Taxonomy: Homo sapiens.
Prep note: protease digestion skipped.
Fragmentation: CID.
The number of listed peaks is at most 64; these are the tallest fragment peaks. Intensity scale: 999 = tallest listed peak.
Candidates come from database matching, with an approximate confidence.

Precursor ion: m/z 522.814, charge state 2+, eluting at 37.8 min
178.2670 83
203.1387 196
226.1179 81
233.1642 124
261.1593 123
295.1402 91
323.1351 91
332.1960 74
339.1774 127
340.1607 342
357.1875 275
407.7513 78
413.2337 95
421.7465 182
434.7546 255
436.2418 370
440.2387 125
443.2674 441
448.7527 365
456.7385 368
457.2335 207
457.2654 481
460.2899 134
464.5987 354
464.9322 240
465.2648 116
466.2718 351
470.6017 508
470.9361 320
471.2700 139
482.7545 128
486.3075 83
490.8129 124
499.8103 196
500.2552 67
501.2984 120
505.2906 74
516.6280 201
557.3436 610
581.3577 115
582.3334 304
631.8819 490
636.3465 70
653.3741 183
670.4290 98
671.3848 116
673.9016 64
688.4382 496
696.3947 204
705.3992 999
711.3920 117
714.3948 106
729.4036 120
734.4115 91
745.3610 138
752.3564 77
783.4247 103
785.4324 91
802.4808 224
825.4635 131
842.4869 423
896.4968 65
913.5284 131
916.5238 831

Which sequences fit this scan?
KNNPKFLAI (very high)

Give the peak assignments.
203.1387 [y2]; 226.1179 [b2-17]; 332.1960 [int FLA]; 339.1774 [b3-18]; 340.1607 [b3-17]; 357.1875 [b3]; 413.2337 [b7-17^2]; 421.7465 [b7^2]; 448.7527 [b8-17^2]; 457.2654 [b8^2]; 460.2899 [int KFLA]; 486.3075 [int PKFL]; 557.3436 [int PKFLA]; 582.3334 [b5]; 688.4382 [y6]; 711.3920 [b6-18]; 729.4036 [b6]; 802.4808 [y7]; 825.4635 [b7-17]; 842.4869 [b7]; 896.4968 [b8-17]; 913.5284 [b8]; 916.5238 [y8]

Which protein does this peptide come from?
Junction plakoglobin (JUP, P14923), residues 279 to 287.

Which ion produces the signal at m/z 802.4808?
m/z 802.4808, ion y7, the last 7 residues (NPKFLAI), charge 1+.